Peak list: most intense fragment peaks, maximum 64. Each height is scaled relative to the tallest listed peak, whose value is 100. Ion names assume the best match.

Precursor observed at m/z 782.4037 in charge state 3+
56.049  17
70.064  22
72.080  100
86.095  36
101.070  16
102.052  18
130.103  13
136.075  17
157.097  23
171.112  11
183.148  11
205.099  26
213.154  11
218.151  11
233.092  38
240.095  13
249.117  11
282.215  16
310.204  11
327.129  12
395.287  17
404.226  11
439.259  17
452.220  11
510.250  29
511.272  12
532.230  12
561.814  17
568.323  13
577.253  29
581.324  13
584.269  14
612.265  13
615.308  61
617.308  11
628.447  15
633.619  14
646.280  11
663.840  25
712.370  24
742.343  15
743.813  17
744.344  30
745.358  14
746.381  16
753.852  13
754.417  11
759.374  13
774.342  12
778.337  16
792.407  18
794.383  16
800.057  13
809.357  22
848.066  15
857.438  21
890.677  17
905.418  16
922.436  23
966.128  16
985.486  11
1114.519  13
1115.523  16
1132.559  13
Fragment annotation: {"70.064": "imm P", "72.080": "imm V", "86.095": "imm L/I", "101.070": "imm Q", "136.075": "imm Y", "171.112": "internal LG", "205.099": "a2", "218.151": "y2", "233.092": "b2", "327.129": "internal PDN", "532.230": "b5", "615.308": "y6", "646.280": "b6", "663.840": "y12++", "712.370": "y13++", "742.343": "b7-NH3", "744.344": "y7", "759.374": "b7", "857.438": "y8", "905.418": "b8-NH3", "922.436": "b8", "985.486": "y9", "1114.519": "y10", "1115.523": "b10-NH3", "1132.559": "b10"}
Sequence: TMLGENLYPLVEQLEPDNAAK
Estimated probability: 90%
Other possibilities: none
Elemental formula: C103H165N25O35S; Calculated monoisotopic mass: 2344.1621 Da; Precursor mass error: +11.6 ppm; Bond coverage: 13 of 20; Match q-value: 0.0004; Source protein: Polyadenylate-binding protein (L484_027495, W9RY32); Residues: 570-590; Neutral mass: 2344.189 Da; Order taken from the database: T1-M2, L3-E5, P16-A19, A20-K21

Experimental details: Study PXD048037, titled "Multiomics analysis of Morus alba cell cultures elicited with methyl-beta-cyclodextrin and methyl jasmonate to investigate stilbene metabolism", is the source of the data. Taxonomy: Morus alba. Recorded for this sample: material: suspension culture cells; extract: total protein, phenol extraction, tryptic digest. The proteins underwent trypsin digestion. Instrument = 6550 iFunnel Q-TOF LC/MS; fragmentation = CID.